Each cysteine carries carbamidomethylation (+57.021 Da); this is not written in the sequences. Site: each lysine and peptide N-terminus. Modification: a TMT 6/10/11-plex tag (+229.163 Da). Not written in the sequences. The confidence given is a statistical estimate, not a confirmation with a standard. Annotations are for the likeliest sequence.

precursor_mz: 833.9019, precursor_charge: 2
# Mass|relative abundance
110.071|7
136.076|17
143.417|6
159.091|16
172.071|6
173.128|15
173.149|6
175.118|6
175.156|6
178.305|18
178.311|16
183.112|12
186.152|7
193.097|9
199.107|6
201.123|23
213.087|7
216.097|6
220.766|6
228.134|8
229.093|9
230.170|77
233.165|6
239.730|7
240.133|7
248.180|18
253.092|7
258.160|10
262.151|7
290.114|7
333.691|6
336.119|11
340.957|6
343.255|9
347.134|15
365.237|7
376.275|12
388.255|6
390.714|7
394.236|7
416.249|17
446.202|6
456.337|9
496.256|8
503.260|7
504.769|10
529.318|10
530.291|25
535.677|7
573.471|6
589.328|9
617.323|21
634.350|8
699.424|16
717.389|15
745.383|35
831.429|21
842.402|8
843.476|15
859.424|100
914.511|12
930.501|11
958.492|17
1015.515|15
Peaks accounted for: 416.249 is b(1) +W, 530.291 is b(2) +N, 617.323 is b(3) +S, 745.383 is b(4) +Q, 859.424 is b(5) +N, 958.492 is b(6) +V, 1015.515 is b(7) +G, 842.402 is b(5)-NH3, 388.255 is a(1), 589.328 is a(3), 717.389 is a(4), 831.429 is a(5), 930.501 is a(6), 229.093 is int. GNG, 336.119 is int. GYD, 136.076 is immonium Y, 159.091 is immonium W, 230.170 is cleaved tag
Top candidate: WNSQNVGNGYDIA, secure
Elemental formula: C70[13C]4H108N19[15N]O24
Theoretical neutral mass: 1665.7950 Da
Mass error: -3.4 ppm
Intensity explained: 51%
Bonds covered: 7 of 12
Observed mass: 1665.789 Da
Cleavage: one end was not made by the enzyme
Order not shown by the fragments: N8-A13

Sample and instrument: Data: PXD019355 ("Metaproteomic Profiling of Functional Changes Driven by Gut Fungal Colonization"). The sample derives from Mus musculus. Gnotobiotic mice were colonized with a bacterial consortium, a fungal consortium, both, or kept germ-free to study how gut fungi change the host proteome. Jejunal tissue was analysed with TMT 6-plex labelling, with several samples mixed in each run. Experimental condition: material: jejunal tissue. The peptides result from digestion with trypsin. Acquired on Orbitrap Fusion Lumos with HCD.